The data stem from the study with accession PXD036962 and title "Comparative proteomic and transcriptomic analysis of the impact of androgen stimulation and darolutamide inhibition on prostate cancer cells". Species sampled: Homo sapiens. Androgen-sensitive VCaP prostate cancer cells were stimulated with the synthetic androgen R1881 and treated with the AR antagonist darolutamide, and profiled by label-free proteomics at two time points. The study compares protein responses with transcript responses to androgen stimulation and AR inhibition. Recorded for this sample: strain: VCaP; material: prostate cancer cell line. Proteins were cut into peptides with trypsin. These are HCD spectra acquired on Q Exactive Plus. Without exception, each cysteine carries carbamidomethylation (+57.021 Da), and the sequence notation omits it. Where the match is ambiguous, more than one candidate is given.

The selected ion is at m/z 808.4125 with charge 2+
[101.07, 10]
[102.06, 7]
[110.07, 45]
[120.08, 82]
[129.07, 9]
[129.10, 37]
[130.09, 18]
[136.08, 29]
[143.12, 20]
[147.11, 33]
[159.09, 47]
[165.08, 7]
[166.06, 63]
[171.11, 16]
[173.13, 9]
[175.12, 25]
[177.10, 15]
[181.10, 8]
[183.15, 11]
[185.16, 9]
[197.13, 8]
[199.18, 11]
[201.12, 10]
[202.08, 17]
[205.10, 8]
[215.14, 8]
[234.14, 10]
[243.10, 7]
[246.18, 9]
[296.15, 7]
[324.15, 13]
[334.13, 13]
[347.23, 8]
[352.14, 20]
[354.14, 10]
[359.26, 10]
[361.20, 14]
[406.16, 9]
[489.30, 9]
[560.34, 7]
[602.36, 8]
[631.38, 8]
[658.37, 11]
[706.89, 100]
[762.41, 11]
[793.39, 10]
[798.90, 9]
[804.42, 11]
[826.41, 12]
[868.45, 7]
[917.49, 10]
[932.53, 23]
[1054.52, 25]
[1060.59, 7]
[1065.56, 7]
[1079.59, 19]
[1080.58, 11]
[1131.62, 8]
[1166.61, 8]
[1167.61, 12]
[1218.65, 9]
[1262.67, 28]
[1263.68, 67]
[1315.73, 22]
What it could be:
1. NSTSFFGLMAAAALSK (99%)
Modifications: none
Mass error: +1.8 ppm
Share of listed intensity explained: 25%
Cleavages seen: 10 of 15
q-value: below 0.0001
Protein match: Solute carrier family 25 member 33 (SLC25A33, Q9BSK2)
Position in protein: 229-244
Precursor neutral mass: 1614.810 Da
Marked peaks: 120.08 F immonium, 129.10 y1-H2O, 147.11 y1, 932.53 y10, 1079.59 y11, 130.09 y1-NH3, 202.08 b2, 762.41 y8, 234.14 y2, 489.30 y5, 347.23 y3, 631.38 y7, 560.34 y6